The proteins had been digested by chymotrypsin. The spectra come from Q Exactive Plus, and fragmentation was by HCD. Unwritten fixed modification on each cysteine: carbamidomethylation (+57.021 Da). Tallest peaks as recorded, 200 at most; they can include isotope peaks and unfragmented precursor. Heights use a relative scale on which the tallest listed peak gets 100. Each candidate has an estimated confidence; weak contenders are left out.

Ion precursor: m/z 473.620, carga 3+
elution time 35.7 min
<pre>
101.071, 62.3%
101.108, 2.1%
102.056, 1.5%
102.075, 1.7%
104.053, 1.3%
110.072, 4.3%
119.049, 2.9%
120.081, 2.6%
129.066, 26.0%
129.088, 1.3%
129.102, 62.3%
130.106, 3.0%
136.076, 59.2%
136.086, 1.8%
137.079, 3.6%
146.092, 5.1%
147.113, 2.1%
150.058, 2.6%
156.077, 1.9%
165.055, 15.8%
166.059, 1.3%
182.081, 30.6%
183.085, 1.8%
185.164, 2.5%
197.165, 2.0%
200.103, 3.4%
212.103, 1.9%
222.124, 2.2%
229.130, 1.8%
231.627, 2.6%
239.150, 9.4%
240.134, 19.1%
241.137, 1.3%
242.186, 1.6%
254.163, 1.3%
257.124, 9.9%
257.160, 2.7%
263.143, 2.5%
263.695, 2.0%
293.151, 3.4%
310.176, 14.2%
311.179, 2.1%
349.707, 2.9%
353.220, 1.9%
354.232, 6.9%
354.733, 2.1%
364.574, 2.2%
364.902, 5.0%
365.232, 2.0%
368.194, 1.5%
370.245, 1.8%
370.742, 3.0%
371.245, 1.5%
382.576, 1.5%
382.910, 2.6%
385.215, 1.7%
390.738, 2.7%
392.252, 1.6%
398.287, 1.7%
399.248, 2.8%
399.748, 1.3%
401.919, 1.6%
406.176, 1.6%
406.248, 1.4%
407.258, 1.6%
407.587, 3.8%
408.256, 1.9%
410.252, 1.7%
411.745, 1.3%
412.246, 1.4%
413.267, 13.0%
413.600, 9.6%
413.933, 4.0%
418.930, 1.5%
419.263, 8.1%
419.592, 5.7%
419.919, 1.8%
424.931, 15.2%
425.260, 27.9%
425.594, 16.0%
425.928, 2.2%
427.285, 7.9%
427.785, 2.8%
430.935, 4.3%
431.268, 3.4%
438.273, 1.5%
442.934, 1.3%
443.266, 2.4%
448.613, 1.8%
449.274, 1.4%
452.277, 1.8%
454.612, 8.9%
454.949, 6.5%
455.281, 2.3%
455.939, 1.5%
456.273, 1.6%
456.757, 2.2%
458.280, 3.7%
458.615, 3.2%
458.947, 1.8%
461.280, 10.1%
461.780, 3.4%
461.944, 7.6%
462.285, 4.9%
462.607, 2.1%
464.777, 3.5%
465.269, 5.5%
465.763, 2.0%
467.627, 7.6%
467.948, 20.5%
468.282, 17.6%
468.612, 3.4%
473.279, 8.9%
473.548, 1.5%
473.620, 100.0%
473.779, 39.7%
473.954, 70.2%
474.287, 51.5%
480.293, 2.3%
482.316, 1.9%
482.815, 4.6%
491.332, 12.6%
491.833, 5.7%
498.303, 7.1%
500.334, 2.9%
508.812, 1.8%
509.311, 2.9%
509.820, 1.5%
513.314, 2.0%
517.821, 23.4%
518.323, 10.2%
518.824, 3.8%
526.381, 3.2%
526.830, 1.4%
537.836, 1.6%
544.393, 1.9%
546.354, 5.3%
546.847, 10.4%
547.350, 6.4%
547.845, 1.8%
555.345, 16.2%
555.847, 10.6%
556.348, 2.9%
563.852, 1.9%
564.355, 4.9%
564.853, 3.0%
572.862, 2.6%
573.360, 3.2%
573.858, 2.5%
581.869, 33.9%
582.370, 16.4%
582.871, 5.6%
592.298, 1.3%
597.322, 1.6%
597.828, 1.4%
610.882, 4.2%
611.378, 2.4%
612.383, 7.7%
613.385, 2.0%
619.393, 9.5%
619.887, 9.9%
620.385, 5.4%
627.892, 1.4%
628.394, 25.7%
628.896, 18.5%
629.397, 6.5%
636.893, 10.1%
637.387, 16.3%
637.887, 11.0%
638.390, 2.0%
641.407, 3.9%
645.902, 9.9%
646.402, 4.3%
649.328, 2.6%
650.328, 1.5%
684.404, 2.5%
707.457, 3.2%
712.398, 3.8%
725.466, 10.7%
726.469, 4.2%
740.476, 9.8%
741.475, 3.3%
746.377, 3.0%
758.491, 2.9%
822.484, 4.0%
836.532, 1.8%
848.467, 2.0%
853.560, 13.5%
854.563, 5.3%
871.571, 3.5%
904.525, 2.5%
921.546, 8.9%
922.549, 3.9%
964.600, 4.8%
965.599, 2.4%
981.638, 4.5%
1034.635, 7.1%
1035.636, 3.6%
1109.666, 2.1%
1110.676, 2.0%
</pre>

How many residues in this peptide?
12 residues long.

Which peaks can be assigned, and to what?
y1 +Y 182.081, y2 +K 310.176, y3 +K 438.273, y5 +RL 707.457, y5^2 354.232, y6 +D 822.484, y6^2 411.745, y7 +V 921.546, y7^2 461.280, y8 +I 1034.635, y8^2 517.821, y9^2 +K 581.869, y10^2 +Q 645.902, y10^3 430.935, y11^3 +A 454.612, b2 +GA 129.066, b3 +Q 257.124, b5 +KI 498.303, b7 +VD 712.398, b10^2 +RLK 555.345, b11^2 +K 619.393, y2-17 293.151, y7-17 904.525, y7-18^2 452.277, y8-18^2 508.812, y8-17^2 509.311, y9-18^2 572.862, y9-17^2 573.360, y10-18^2 636.893, y10-17^2 637.387, b4-17 368.194, b5-18 480.293, b11-17^2 610.882, a2 101.071, a3 229.130, a7 684.404, precursor-17^3 467.948, precursor^3 473.620, internal AQ 200.103, internal KI 242.186, internal QK 257.160, internal QKI 370.245, internal RLK 398.287, internal DRLK 513.314, internal RLKK 526.381, Imm-K 101.108, Imm-Y 136.076, a2 iso1 102.075, Imm-Y iso1 137.079, y1 iso1 183.085, y2 iso1 311.179, y5^2 iso1 354.733, y10^3 iso1 431.268, y11^3 iso1 454.949, y11^3 iso2 455.281, y7^2 iso1 461.780, precursor-17^3 iso1 468.282, precursor-17^3 iso2 468.612, precursor^3 iso1 473.954, precursor^3 iso2 474.287, y8^2 iso1 518.323, y8^2 iso2 518.824, b10^2 iso1 555.847, b10^2 iso2 556.348, y9-17^2 iso1 573.858, y9^2 iso1 582.370, y9^2 iso2 582.871, b11-17^2 iso1 611.378, y10-17^2 iso1 637.887, y10-17^2 iso2 638.390, y10^2 iso1 646.402, y7 iso1 922.549, y8 iso1 1035.636

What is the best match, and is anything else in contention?
GAQKIVDRLKKY
Posterior probability: 99%
Next best: none